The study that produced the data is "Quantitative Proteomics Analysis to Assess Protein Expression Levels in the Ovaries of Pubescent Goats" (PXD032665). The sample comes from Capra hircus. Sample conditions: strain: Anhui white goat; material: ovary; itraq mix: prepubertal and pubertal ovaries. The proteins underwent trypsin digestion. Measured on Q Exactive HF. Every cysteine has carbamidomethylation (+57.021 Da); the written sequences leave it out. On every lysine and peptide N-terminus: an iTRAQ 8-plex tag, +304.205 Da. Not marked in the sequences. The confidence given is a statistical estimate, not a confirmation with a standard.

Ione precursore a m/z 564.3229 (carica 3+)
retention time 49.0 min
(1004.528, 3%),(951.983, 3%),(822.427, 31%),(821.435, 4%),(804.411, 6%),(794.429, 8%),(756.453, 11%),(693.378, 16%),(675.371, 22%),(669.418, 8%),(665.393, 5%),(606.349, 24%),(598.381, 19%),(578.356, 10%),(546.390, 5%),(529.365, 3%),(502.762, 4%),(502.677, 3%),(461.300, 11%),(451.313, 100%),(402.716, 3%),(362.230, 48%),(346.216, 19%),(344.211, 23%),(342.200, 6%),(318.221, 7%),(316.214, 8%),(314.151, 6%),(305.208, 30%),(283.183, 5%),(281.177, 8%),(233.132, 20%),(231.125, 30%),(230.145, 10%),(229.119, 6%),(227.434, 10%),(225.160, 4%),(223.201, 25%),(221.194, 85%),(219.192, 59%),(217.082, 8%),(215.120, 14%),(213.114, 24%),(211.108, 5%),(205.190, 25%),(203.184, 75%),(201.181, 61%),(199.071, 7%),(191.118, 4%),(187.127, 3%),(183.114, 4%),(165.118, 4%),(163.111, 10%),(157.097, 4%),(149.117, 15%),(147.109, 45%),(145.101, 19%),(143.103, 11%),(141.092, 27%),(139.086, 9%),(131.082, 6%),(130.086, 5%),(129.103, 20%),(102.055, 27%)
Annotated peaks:
| m/z | ion |
|---|---|
| 451.313 | y1 +K |
| 598.381 | y2 +F |
| 669.418 | y3 +A |
| 756.453 | y4 +S |
| 362.230 | b1 +G |
| 606.349 | b3 +PF |
| 693.378 | b4 +S |
| 822.427 | b5 +E |
| 675.371 | b4-H2O |
| 804.411 | b5-H2O |
| 1004.528 | b7-H2O |
| 578.356 | a3 |
| 794.429 | a5 |
| 102.055 | imm E |
| 305.208 | whole tag |
Sequence: GPFSEISAFK
Probability: 0.99
Modified residues: only the fixed ones | Molecular formula: C65[13C]14H123N17[15N]2O21 | Monoisotopic mass: 1689.9551 Da | Precursor error: -4.9 ppm | Matched intensity: 32% | Bond coverage: 8 of 9 | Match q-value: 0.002 | Protein match: Host cell factor C1 (HCFC1, A0A452DLE3) | Location: 1849-1858 | Observed mass: 1689.947 Da | Residues the ladder does not order: P2-F3